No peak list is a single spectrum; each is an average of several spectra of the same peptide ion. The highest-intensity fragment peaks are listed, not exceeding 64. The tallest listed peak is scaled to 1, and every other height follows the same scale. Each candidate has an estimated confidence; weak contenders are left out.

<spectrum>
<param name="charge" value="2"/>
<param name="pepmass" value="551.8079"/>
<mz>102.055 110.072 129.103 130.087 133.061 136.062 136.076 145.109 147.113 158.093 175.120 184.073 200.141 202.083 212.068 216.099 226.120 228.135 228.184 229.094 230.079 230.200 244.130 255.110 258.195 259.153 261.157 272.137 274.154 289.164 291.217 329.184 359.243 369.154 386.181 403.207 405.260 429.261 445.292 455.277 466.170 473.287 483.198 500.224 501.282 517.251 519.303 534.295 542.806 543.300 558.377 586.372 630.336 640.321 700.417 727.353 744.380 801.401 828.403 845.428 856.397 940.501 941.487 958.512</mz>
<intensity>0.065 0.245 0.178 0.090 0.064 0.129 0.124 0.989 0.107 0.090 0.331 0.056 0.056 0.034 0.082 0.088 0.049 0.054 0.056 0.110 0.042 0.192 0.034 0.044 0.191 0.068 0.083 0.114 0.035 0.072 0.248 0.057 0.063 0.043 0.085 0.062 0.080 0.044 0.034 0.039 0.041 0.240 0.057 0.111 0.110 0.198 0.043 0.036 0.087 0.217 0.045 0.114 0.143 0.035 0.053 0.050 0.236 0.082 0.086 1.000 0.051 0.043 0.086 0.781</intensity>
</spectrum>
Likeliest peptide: [+144.1021]-ITNINNNR
Probability correct: 0.99
Other candidates: none
PTMs: an iTRAQ 4-plex tag on the N-terminus | Calculated mass: 1101.6013 Da | Intensity explained: 61% | Cleavages seen: 7 of 7
Explained peaks:
* 145.109 = whole tag
* 158.093 = y1-NH3
* 175.120 = y1
* 200.141 = NI-CO internal
* 216.099 = TN internal
* 228.135 = NI internal
* 229.094 = NN internal
* 230.200 = a1
* 258.195 = b1
* 272.137 = y2-NH3
* 289.164 = y2
* 329.184 = TNI internal
* 359.243 = b2
* 386.181 = y3-NH3
* 403.207 = y3
* 445.292 = a3
* 455.277 = b3-H2O
* 473.287 = b3
* 500.224 = y4-NH3
* 517.251 = y4
* 542.806 = prec-H2O++
* 543.300 = prec-NH3++
* 558.377 = a4
* 586.372 = b4
* 630.336 = y5
* 700.417 = b5
* 727.353 = y6-NH3
* 744.380 = y6
* 828.403 = y7-NH3
* 845.428 = y7

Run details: The specimen is from Plasmodium falciparum. The fragments were produced by HCD.